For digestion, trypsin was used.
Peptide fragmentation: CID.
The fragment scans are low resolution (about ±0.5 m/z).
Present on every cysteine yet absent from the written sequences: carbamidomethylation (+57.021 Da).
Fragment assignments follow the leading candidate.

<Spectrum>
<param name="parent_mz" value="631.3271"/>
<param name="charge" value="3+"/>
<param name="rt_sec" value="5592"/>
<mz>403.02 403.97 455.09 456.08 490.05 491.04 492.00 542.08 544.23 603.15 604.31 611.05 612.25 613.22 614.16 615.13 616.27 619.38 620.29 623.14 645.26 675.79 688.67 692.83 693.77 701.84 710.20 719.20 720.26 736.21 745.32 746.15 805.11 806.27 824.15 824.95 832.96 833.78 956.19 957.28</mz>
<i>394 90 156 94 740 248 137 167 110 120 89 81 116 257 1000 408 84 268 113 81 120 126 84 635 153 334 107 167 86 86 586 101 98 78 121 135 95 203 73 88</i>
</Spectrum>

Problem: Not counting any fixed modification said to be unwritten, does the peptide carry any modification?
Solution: No modifications to list.

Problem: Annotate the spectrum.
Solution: 403.02: y3; 490.05: y4; 603.15: y5; 805.11: y7; 675.79: y12++; 719.20: y13++; 833.78: y15++; 455.09: b4; 542.08: b5; 956.19: b9; 544.23: b10++; 645.26: b12++; 701.84: b13++; 745.32: b14++; 692.83: b13-H2O++; 736.21: b14-H2O++; 403.97: y3 13C; 491.04: y4 13C

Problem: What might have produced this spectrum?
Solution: LLDISPFGLMDSLSPMR (confident)

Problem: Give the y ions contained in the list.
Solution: y3, y4, y5, y7, y12, y13 and y15.